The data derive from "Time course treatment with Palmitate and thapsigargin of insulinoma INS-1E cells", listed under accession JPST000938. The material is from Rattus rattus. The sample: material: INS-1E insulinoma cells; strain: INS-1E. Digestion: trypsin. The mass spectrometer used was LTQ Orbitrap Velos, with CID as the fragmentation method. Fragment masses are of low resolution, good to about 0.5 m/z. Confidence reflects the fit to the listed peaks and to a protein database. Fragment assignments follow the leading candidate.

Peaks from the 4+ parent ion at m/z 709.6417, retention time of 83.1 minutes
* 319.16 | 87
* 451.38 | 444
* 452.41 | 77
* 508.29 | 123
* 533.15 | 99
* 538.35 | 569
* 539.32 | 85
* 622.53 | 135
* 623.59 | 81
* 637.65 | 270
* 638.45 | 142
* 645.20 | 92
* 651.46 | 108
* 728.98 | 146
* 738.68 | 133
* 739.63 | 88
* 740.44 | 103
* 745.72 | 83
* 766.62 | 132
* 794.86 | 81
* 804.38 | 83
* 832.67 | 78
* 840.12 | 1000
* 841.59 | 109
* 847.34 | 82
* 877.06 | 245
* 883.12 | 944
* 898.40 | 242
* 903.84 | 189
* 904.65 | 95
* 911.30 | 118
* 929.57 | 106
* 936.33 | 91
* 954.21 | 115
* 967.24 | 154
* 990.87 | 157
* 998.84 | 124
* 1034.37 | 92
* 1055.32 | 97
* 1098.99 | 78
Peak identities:
y1 451.38
y2 538.35
y3 651.46
y5 929.57
y11++ 967.24
y16+++ 840.12
y17+++ 883.12
b2 319.16
b6 740.44
b13++ 954.21
y4 or b10++ 766.62
y1 iso1 452.41
y2 iso1 539.32
Interpretation: (ac)-M(ox)EPPNLYPVK(itraq8)LYVYDLSK(itraq8)
Chance of being right: 0.99
Runners-up: none close
Mods: acetylation on the N-terminus, oxidation on M1, an iTRAQ 8-plex tag on K10 and an iTRAQ 8-plex tag on K18
Chemical formula: C119[13C]14H207N27[15N]2O36S
Matched intensity: 54%
Backbone bonds with an ion: 8 of 17
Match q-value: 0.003
Protein: Desumoylating isopeptidase 1 (Desi1, Q4KM30)
Position in protein: 1-18